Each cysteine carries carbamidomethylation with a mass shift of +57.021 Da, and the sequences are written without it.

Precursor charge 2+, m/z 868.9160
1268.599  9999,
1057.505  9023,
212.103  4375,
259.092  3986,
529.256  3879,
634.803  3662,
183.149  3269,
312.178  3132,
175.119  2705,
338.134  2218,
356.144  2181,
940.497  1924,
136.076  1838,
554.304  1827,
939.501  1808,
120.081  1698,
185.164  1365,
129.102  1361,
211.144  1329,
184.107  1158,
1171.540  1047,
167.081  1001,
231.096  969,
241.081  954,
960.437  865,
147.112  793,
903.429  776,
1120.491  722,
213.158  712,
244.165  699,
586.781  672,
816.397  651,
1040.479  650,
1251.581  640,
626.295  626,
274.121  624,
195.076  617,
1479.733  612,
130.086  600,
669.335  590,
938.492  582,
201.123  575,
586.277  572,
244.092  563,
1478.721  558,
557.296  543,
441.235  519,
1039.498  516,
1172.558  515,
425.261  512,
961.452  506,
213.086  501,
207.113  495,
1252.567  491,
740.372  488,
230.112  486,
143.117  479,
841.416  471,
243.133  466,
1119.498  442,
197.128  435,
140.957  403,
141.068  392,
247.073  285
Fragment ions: {"y11": 1268.599, "y9": 1057.505, "int. PN": 212.103, "b2": 259.092, "y9++": 529.256, "y11++": 634.803, "int. PL-CO": 183.149, "y2": 312.178, "y1": 175.119, "b3-H2O": 338.134, "b3": 356.144, "y4": 554.304, "Imm-F": 120.081, "int. PL": 211.144, "int. PN-CO": 184.107, "y10": 1171.540, "a2": 231.096, "b2-H2O": 241.081, "y7": 903.429, "y10++ 13C": 586.781, "y6": 816.397, "y9-NH3": 1040.479, "y11-NH3": 1251.581, "y11-NH3++": 626.295, "y5": 669.335, "y10++": 586.277, "y9-H2O": 1039.498, "y3": 425.261, "int. EL": 243.133}
Matches:
- EEPLPNPGSFDELHR 99%
Calculated monoisotopic mass: 1735.8166 Da
Backbone bonds with an ion: 12 of 14
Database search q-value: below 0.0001
Species: Mus musculus
Residues the ladder does not order: P7-G8

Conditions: Origin (species): Mus musculus. Sample details: genotype: wild type. Protease used: trypsin. The measurements used Q Exactive Plus as the mass spectrometer and HCD for fragmentation.